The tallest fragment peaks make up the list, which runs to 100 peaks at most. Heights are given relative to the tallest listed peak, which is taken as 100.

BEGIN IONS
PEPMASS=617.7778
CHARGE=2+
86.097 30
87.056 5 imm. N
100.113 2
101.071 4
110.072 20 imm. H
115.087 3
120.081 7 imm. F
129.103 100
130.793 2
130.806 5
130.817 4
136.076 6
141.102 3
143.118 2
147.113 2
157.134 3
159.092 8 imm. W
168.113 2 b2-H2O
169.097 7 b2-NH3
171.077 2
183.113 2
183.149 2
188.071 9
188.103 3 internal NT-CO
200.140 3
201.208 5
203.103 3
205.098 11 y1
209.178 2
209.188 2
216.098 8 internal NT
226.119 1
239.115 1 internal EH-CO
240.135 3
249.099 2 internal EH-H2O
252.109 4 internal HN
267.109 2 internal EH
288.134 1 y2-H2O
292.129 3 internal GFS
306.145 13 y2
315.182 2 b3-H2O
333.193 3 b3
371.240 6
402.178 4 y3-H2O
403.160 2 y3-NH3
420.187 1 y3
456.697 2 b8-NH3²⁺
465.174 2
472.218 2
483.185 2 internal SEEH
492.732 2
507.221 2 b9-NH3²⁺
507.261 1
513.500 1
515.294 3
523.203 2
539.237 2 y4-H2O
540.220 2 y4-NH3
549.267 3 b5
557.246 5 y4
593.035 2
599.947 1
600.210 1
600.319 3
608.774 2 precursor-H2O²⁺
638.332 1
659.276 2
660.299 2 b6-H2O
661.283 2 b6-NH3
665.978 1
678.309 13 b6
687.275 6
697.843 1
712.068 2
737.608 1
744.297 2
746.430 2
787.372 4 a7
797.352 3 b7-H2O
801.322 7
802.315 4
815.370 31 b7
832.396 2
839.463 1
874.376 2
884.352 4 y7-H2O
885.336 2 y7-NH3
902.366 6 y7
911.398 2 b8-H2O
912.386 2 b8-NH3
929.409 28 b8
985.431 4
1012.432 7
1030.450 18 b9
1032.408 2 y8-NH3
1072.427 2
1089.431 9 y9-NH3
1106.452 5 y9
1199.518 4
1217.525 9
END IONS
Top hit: KGFSEEHNTW (almost certain)
Theoretical neutral mass: 1233.5415 Da | Explained intensity: 48% | From protein: Chromobox protein homolog 5 (CBX5, P45973) | Residues: 42-51 | Residues the ladder does not order: G2-F3, S4-E5

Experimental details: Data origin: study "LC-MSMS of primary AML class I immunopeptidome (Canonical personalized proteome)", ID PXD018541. Organism: Homo sapiens. No protease was added before measurement. Instrument used: Q Exactive HF.